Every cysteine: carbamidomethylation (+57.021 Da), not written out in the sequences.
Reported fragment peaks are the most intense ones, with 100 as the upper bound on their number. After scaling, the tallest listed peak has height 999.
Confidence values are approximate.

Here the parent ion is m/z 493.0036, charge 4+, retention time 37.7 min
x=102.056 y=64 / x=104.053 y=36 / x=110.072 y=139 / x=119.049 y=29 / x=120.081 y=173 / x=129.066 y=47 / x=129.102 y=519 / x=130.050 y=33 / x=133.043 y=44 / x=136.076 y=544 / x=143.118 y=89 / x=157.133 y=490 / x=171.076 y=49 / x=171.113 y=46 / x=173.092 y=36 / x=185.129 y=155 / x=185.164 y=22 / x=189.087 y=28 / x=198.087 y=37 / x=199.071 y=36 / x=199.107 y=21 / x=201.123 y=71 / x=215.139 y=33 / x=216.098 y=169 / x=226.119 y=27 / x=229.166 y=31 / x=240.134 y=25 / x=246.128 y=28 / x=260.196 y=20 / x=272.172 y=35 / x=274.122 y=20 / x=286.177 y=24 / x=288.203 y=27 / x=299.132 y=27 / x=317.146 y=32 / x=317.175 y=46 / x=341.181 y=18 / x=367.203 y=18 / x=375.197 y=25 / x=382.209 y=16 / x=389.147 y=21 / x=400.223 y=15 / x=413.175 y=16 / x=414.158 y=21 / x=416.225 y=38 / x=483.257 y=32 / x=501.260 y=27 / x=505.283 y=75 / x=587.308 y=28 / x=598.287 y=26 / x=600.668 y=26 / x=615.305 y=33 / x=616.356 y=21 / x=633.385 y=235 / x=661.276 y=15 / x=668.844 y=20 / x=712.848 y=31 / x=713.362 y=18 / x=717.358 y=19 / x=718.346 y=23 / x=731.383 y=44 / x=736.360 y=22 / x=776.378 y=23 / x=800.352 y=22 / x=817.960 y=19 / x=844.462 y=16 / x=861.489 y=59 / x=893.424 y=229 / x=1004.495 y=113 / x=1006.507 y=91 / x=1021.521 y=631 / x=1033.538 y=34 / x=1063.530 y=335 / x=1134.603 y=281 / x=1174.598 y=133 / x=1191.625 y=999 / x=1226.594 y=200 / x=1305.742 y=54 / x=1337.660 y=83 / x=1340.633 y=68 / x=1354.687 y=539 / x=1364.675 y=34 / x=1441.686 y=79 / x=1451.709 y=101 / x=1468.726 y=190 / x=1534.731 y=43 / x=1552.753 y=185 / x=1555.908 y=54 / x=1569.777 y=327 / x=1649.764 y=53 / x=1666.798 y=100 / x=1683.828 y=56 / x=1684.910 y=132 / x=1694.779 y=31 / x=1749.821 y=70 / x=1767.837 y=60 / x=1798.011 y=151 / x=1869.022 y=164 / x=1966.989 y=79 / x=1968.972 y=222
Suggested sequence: AITNTNYGICLDSRRSK (confidence 0.99)
Mods: only the fixed ones; Formula: C81H137N27O28S; Calculated monoisotopic mass: 1967.9847 Da; Precursor error: +0.3 ppm; Matched intensity: 66%; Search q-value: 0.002; Source protein: Colipase (Clps, Q9CQC2)
Fragment matches:
mz,ion
1191.625,y10
1021.521,y8
136.076,Imm-Y
1354.687,y11
129.102,y1-H2O
157.133,a2
1569.777,y13
1134.603,y9
633.385,y5
1468.726,y12
1552.753,y13-NH3
216.098,int TN
185.129,b2
1174.598,y10-NH3
1004.495,y8-NH3
1451.709,y12-NH3
1666.798,y14-NH3
143.118,int GI-CO
1337.660,y11-NH3
1767.837,y15-NH3
861.489,y7
1683.828,y14
171.113,int GI
133.043,Imm-C(cam)
731.383,y6-NH3
198.087,int TN-H2O
615.305,b6
215.139,int IT
483.257,b5-H2O
317.146,int TNT
587.308,y10-H2O^2+
246.128,int IC-CO
501.260,b5
299.132,int TNT-H2O
598.287,b6-NH3
286.177,b3
776.378,y13-H2O^2+
389.147,int CLD
616.356,y5-NH3
668.844,y11-H2O^2+
274.122,int IC
341.181,y8^3+
844.462,y7-NH3
382.209,b4-H2O
400.223,b4

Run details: Organism: Mus musculus. Protease: none. Data were collected on Q Exactive.